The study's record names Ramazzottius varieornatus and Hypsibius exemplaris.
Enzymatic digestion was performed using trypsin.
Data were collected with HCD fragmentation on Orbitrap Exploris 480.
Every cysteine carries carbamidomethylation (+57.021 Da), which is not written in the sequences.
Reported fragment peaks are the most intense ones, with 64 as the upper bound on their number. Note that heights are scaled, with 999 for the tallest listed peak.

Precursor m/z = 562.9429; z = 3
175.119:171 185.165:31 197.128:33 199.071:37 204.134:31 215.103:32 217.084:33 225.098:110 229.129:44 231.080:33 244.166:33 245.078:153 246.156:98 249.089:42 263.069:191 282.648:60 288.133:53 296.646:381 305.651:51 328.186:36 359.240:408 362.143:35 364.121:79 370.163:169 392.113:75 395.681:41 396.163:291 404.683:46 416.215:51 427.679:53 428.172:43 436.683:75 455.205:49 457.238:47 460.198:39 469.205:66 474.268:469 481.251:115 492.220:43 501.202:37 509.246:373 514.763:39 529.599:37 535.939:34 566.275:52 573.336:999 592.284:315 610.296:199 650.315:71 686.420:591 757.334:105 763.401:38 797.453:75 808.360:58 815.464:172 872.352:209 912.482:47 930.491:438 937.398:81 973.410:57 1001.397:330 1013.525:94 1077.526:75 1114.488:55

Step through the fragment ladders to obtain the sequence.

With m/z 562.9429 and charge 3+, the precursor has a neutral mass of 1685.807 Da.

y fragments, read from the C-terminus, starting with one water and one proton (19.018):
y1 175.119: +156.101 = R
y2 246.156: +71.037 = A
y3 359.240: +113.084 = L/I
y4 474.268: +115.028 = D
y5 573.336: +99.068 = V
y6 686.420: +113.084 = L/I
y7 815.464: +129.044 = E
y8 930.491: +115.027 = D
y9 1077.526: +147.035 = M(+15.99)
From the last y ion to the whole peptide (MH+): 609.29 = an unresolved gap

In the b series, reading runs from the N-terminus and begins at a proton (1.007):
b2 225.098: +224.091 = a mass that would fit H + S
b4 396.163: +171.065 = a mass that would fit G + N
b5 509.246: +113.083 = L/I
b6 610.296: +101.050 = T
b7 757.334: +147.038 = M(+15.99)
b8 872.352: +115.018 = D
b9 1001.397: +129.045 = E
b10 1114.488: +113.091 = L/I

Partial sequence: <gap 224.091><gap 171.065>LTM(ox)DELVDLAR. Any L could be I.

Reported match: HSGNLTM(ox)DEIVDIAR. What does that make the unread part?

The gap of 224.091 is HS, calculated 224.091.
The gap of 171.065 is GN, calculated 171.064.
Its calculated mass is 1685.804 Da, and the precursor gives 1685.807.

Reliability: almost certain
Fragment ions: 175.119 -> y1, 246.156 -> y2, 359.240 -> y3, 474.268 -> y4, 573.336 -> y5, 686.420 -> y6, 815.464 -> y7, 930.491 -> y8, 1077.526 -> y9, 225.098 -> b2, 396.163 -> b4, 509.246 -> b5, 610.296 -> b6, 305.651 -> b6++, 757.334 -> b7, 872.352 -> b8, 436.683 -> b8++, 1001.397 -> b9, 501.202 -> b9++, 1114.488 -> b10, 229.129 -> y2-NH3, 457.238 -> y4-NH3, 797.453 -> y7-H2O, 912.482 -> y8-H2O, 1013.525 -> y9-CH4SO, 492.220 -> b5-NH3, 592.284 -> b6-H2O, 296.646 -> b6-H2O++, 370.163 -> b7-H2O++, 808.360 -> b8-CH4SO, 427.679 -> b8-H2O++, 428.172 -> b8-NH3++, 937.398 -> b9-CH4SO, 481.251 -> a5, 973.410 -> a9, 215.103 -> internal VD, 217.084 -> internal DE-CO, 231.080 -> internal TM(ox)-H2O, 245.078 -> internal DE, 249.089 -> internal TM(ox), 263.069 -> internal M(ox)D, 328.186 -> internal IVD, 392.113 -> internal M(ox)DE